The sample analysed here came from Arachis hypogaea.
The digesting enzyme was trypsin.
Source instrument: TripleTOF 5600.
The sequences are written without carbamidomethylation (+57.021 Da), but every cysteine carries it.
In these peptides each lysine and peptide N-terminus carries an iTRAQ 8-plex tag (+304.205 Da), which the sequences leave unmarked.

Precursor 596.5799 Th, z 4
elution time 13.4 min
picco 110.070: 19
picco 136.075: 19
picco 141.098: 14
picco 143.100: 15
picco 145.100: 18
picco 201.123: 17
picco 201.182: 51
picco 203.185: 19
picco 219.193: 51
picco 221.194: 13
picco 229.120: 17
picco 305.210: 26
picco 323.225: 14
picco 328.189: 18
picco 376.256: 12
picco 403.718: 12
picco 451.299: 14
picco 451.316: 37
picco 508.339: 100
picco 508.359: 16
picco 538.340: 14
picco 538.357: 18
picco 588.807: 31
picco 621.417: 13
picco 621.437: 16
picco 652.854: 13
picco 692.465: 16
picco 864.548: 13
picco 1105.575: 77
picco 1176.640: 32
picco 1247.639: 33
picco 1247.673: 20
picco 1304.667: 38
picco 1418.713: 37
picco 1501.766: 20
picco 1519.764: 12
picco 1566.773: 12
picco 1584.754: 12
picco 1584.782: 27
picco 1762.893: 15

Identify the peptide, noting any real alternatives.
ERTDALDAAGNTTAAIGK - high

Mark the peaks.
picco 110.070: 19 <?>
picco 136.075: 19 <?>
picco 141.098: 14 <?>
picco 143.100: 15 <?>
picco 145.100: 18 <?>
picco 201.123: 17 <int LD-CO>
picco 201.182: 51 <?>
picco 203.185: 19 <?>
picco 219.193: 51 <?>
picco 221.194: 13 <?>
picco 229.120: 17 <int LD>
picco 305.210: 26 <cleaved tag>
picco 323.225: 14 <?>
picco 328.189: 18 <?>
picco 376.256: 12 <?>
picco 403.718: 12 <b4++>
picco 451.299: 14 <?>
picco 451.316: 37 <y1>
picco 508.339: 100 <y2>
picco 508.359: 16 <?>
picco 538.340: 14 <?>
picco 538.357: 18 <?>
picco 588.807: 31 <b8++>
picco 621.417: 13 <y3>
picco 621.437: 16 <?>
picco 652.854: 13 <?>
picco 692.465: 16 <y4>
picco 864.548: 13 <y6>
picco 1105.575: 77 <b7>
picco 1176.640: 32 <b8>
picco 1247.639: 33 <b9>
picco 1247.673: 20 <?>
picco 1304.667: 38 <b10>
picco 1418.713: 37 <b11>
picco 1501.766: 20 <b12-H2O>
picco 1519.764: 12 <b12>
picco 1566.773: 12 <?>
picco 1584.754: 12 <?>
picco 1584.782: 27 <?>
picco 1762.893: 15 <b15>